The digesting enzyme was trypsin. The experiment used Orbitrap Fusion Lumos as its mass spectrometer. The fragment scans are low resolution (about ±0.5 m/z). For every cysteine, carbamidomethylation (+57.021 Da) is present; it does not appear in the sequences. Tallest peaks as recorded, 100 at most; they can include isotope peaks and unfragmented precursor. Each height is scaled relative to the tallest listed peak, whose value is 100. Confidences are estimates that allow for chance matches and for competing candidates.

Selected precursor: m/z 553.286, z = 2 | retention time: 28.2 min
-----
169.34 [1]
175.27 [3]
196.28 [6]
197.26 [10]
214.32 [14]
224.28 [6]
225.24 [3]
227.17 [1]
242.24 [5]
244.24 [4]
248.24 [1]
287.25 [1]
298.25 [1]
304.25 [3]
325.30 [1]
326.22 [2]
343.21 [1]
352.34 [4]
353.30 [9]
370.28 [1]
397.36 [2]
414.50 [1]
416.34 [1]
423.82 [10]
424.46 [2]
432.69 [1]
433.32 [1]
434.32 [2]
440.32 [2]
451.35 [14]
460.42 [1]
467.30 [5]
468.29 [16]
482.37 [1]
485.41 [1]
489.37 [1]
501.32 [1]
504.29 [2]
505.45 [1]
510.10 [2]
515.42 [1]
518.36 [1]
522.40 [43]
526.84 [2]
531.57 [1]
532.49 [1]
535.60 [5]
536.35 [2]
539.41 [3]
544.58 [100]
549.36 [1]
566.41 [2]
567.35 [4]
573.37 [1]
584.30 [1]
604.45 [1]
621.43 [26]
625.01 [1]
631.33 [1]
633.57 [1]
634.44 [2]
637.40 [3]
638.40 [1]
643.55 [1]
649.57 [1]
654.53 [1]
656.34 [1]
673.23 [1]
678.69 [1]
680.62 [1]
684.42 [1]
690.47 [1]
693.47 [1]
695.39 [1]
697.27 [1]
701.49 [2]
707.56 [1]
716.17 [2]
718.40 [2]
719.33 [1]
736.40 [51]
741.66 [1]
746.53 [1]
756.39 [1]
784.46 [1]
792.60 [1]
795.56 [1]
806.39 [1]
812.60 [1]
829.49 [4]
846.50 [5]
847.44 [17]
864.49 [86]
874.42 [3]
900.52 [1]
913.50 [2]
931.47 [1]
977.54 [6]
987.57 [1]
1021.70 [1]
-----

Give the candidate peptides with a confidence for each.
QIQDVAFER
Confidence in the match: 0.99

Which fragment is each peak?
175.27 = y1; 304.25 = y2; 451.35 = y3; 522.40 = y4; 621.43 = y5; 736.40 = y6; 864.49 = y7; 977.54 = y8; 242.24 = b2; 846.50 = y7-18; 847.44 = y7-17; 423.82 = y7-18(2+); 224.28 = b2-18; 352.34 = b3-18; 353.30 = b3-17; 467.30 = b4-18; 468.29 = b4-17; 566.41 = b5-18; 567.35 = b5-17; 637.40 = b6-18; 214.32 = a2; 544.58 = parent-18(2+)

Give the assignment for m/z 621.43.
The ion observed at m/z 621.43 is y5. It represents the last 5 residues (VAFER), charge 1+.

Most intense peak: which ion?
The annotation at m/z 544.58 is parent-18(2+), which stands for the whole peptide after loss of water.